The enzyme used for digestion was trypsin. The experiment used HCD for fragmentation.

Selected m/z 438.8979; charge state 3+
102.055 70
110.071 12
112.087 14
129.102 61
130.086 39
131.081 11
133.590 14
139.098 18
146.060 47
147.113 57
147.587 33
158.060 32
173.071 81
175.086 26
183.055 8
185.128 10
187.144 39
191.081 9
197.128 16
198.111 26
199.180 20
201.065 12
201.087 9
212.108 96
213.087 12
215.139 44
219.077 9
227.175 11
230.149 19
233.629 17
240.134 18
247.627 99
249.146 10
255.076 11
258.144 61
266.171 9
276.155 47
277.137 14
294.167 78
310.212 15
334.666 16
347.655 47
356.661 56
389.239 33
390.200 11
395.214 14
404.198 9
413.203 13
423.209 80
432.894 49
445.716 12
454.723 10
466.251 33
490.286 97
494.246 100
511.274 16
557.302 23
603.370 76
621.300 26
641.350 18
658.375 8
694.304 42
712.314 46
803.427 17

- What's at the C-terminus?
  Lysine (K).

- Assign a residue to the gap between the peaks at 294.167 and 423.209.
  Gap of 129.042 observed, consistent with residue mass 129.043 for glutamate (E).

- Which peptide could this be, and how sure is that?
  {"RHEAW[Dioxidation]ITLEK": "90%"}

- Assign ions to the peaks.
  E immonium (102.055), H immonium (110.071), R-NH3 immonium (112.087), y_1-H2O (129.102), y_1-NH3 (130.086), y_1 (147.113), b_2++ (147.587), int(IT-CO) (187.144), int(IT-H2O) (197.128), int(EA) (201.087), b_3++ (212.108), int(IT) (215.139), b_4++ (247.627), y_2-H2O (258.144), a_2 (266.171), y_2 (276.155), b_2-NH3 (277.137), b_2 (294.167), b_5-H2O++ (347.655), b_5++ (356.661), y_3 (389.239), a_3 (395.214), b_6-H2O++ (404.198), b_6++ (413.203), b_3 (423.209), precursor-H2O+++ (432.894), b_7-H2O++ (454.723), a_4 (466.251), y_4 (490.286), b_4 (494.246), y_5 (603.370), b_5-H2O (694.304), b_5 (712.314), y_6-H2O (803.427)